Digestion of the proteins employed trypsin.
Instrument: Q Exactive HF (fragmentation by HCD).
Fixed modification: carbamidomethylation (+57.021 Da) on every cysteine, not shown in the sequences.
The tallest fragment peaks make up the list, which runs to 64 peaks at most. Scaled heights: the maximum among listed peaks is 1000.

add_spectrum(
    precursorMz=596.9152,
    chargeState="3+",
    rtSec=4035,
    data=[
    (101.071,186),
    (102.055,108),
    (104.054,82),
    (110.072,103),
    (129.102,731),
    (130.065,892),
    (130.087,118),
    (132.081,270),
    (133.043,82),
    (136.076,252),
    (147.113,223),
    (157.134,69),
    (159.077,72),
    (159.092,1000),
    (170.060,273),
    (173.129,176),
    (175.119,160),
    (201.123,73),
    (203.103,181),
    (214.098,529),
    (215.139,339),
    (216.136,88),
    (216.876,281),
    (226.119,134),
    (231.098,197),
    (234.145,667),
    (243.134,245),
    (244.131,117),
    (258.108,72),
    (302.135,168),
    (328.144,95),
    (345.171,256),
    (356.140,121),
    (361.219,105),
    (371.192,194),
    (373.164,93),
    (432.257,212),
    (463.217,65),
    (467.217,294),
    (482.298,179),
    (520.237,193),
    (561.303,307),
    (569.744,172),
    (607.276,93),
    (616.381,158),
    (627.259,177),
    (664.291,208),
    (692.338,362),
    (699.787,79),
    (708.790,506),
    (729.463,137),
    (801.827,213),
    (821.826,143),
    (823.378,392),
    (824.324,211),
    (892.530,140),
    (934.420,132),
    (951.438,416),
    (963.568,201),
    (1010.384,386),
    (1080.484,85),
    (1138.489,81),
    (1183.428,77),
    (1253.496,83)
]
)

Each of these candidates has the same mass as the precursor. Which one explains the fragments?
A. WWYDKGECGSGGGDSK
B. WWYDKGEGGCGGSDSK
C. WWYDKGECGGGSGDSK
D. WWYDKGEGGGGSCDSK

A fits best. Matched fragment ions of the b and y series: 16 for A, 12 for B, 14 for C and 12 for D.

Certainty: 99%
Peak identities:
159.092	immonium W
129.102	y1-18
234.145	y2
708.790	y14^2
1010.384	y11
345.171	a2
136.076	immonium Y
147.113	y1
801.827	y15^2
824.324	y9
664.291	y8
520.237	y6
627.259	y13^2
569.744	y12^2
821.826	b15^2
130.087	y1-17
102.055	immonium E
607.276	y7
373.164	b2
216.136	y2-18
1253.496	y13
133.043	immonium C(cam)
1138.489	y12
699.787	y14-18^2
463.217	y5
Likely interfering peptide: LEQMMEASVR, charge 2, m/z 597.29; its peaks: y1 175.119, b2 243.134, y3 361.219, b3 371.192, y4 432.257, y5 561.303, y6 692.338, y7 823.378, y8 951.438, y9 1080.484